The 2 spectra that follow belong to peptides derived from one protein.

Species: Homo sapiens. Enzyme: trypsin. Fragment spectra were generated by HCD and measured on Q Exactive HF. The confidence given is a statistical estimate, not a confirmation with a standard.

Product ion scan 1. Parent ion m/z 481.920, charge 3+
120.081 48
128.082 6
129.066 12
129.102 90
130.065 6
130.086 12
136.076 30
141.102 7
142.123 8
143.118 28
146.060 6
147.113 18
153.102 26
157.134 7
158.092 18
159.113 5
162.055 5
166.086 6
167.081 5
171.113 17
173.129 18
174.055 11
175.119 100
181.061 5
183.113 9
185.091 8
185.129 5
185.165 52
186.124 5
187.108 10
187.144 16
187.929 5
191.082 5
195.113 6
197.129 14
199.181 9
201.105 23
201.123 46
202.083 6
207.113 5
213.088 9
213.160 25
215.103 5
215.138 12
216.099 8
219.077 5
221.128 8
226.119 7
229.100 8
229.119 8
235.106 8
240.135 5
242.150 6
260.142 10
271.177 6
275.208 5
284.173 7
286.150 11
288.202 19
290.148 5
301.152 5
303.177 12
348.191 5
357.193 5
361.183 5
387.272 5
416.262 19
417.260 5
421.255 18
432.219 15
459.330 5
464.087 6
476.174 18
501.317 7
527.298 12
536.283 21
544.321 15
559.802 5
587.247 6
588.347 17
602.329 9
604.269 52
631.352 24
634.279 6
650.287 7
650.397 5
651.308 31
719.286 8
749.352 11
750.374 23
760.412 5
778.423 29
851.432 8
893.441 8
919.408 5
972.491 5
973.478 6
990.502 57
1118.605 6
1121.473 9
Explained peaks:
120.081 → immonium F
158.092 → y1-NH3
175.119 → y1
195.113 → b2
286.150 → y2-NH3
303.177 → y2
416.262 → y3
527.298 → y4-NH3
544.321 → y4
559.802 → y9^2
631.352 → y5
760.412 → y6-H2O
778.423 → y6
893.441 → y7
972.491 → y8-H2O
973.478 → y8-NH3
990.502 → y8
1118.605 → y9
Suggested sequence: PPMKPDFSQLQR
Assignment confidence: high

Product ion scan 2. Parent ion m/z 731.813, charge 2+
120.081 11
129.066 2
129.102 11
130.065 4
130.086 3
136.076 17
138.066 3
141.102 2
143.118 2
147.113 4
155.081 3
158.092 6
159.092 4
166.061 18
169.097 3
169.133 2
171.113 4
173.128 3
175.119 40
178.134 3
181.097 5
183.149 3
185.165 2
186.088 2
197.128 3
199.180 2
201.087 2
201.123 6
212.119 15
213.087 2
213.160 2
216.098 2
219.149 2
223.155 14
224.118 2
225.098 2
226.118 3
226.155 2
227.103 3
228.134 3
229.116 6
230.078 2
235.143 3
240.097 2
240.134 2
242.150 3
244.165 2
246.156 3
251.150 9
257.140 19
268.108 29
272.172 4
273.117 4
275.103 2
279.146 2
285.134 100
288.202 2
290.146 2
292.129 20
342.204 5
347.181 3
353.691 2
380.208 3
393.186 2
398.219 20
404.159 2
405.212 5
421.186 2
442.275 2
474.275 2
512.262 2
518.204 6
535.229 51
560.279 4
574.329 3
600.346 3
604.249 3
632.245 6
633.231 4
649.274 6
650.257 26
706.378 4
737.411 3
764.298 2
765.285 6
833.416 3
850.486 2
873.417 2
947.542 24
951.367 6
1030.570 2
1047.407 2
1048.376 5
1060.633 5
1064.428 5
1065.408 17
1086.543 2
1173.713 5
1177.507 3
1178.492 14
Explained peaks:
120.081 → immonium F
158.092 → y1-NH3
159.092 → immonium W
175.119 → y1
223.155 → int. HI-CO
228.134 → int. IN
230.078 → int. N(deam)N
251.150 → int. HI
257.140 → a2
273.117 → y2-NH3
285.134 → b2
290.146 → y2
380.208 → b3-H2O
398.219 → b3
404.159 → y3-NH3
421.186 → y3
512.262 → b4
518.204 → y4-NH3
535.229 → y4
632.245 → y5-H2O
633.231 → y5-NH3
649.274 → y10-H2O^2
650.257 → y5
765.285 → y6
951.367 → y7
1048.376 → y8-NH3
1065.408 → y8
1178.492 → y9
Suggested sequence: FHINWDN(deam)NMDR
Assignment confidence: high

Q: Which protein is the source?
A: Histone chaperone ASF1B (ASF1B, Q9NVP2).

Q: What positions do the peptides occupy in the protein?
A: PPMKPDFSQLQR (126-137), FHINWDNNMDR (149-159).

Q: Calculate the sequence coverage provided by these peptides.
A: Of the 202 residues in the protein, the peptides cover 23, or 11%.